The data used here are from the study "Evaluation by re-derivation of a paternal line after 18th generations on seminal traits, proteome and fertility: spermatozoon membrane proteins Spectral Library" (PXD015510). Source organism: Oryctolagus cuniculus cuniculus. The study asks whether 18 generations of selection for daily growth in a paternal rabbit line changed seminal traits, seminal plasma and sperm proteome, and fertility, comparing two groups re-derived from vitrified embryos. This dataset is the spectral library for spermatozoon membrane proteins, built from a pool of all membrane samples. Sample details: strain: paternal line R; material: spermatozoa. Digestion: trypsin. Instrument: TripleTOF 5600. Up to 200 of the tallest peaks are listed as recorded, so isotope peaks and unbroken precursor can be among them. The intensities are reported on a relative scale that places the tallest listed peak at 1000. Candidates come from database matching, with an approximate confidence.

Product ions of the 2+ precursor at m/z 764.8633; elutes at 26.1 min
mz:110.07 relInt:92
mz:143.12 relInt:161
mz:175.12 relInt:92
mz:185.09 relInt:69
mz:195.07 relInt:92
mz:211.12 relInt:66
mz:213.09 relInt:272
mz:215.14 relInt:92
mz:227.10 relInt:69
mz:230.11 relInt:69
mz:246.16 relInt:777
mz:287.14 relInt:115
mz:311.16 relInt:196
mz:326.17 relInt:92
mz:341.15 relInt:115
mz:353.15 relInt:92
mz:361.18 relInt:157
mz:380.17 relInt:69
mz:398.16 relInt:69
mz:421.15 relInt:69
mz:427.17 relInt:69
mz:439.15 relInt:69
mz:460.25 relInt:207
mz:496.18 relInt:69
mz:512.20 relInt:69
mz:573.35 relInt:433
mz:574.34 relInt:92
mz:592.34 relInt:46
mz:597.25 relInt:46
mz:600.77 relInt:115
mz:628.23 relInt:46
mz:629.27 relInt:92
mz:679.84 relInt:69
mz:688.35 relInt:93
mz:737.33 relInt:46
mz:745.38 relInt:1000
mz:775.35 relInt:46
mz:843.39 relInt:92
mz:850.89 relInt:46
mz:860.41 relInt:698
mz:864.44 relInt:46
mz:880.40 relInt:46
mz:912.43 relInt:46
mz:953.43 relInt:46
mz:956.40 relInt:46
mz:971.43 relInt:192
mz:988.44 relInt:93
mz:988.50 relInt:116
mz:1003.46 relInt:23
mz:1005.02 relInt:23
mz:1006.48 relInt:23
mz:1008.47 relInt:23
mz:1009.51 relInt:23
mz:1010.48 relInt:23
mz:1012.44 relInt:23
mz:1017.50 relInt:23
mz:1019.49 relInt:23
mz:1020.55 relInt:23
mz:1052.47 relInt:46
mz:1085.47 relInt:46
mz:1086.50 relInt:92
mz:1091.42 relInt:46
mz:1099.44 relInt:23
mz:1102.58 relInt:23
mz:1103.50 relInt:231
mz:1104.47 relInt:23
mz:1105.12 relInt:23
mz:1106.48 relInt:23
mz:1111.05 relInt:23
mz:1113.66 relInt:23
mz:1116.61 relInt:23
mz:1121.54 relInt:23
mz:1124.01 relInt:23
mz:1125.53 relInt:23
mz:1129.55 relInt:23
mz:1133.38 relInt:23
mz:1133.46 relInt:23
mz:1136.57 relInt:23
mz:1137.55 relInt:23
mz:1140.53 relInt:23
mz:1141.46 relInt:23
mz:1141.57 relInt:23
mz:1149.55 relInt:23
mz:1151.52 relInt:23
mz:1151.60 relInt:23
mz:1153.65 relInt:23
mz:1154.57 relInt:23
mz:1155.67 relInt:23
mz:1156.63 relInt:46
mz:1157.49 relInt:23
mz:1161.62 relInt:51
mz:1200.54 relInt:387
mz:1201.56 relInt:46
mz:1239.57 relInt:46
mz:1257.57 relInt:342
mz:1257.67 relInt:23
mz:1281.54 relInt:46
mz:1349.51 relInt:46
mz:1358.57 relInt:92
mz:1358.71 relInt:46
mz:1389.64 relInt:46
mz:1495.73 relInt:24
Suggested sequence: GLTGPDQDGDIVDAR (firm, 99%)
PTMs: none
Formula: C62H101N19O26
Theoretical neutral mass: 1527.7165 Da
Precursor error: -2.9 ppm
Bonds covered: 11 of 14
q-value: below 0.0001
Species: Oryctolagus cuniculus
Precursor neutral mass: 1527.712 Da
Order taken from the database: G1-T3, D6-Q7
Peaks accounted for: 175.12 [y1] | 246.16 [y2] | 361.18 [y3] | 460.25 [y4] | 573.35 [y5] | 688.35 [y6] | 745.38 [y7] | 860.41 [y8] | 1103.50 [y10] | 1200.54 [y11] | 600.77 [y11++] | 1257.57 [y12] | 956.40 [b10] | 843.39 [y8-NH3] | 971.43 [y9-NH3] | 1085.47 [y10-H2O] | 1239.57 [y12-H2O] | 311.16 [b4-H2O] | 1052.47 [b11-NH3] | 1151.52 [b12-NH3] | 143.12 [a2] | 185.09 [internal-PD-CO] | 213.09 [internal-PD] | 215.14 [internal-LT] | 398.16 [internal-GPDQ]